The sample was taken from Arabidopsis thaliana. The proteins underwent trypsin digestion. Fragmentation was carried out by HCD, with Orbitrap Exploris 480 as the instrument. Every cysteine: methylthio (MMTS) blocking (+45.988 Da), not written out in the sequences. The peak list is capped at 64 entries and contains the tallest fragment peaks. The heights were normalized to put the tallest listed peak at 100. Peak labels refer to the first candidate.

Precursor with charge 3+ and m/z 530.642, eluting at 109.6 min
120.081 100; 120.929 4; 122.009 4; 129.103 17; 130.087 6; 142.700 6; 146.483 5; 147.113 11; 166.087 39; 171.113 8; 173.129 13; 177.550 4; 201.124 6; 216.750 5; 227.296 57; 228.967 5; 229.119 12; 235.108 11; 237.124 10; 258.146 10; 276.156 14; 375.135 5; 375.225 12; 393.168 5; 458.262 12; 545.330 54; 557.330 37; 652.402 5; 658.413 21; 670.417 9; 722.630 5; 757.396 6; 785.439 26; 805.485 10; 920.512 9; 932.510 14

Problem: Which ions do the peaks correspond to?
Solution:
147.113 → y1
276.156 → y2
375.225 → y3
545.330 → y5
658.413 → y6
805.485 → y7
920.512 → y8
458.262 → b4
557.330 → b5
670.417 → b6
785.439 → b7
932.510 → b8
129.103 → y1-H2O
130.087 → y1-NH3
258.146 → y2-H2O
652.402 → b6-H2O
171.113 → internal-LG
201.124 → internal-LD-CO
229.119 → internal-LD
120.081 → imm F

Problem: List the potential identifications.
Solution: KSELVLDFLGLVEK
Confidence: confident, 99%

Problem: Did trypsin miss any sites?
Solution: The count is 1, after K1.

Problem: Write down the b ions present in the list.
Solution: b4, b5, b6, b7 and b8.

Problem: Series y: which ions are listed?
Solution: y1, y2, y3, y5, y6, y7 and y8.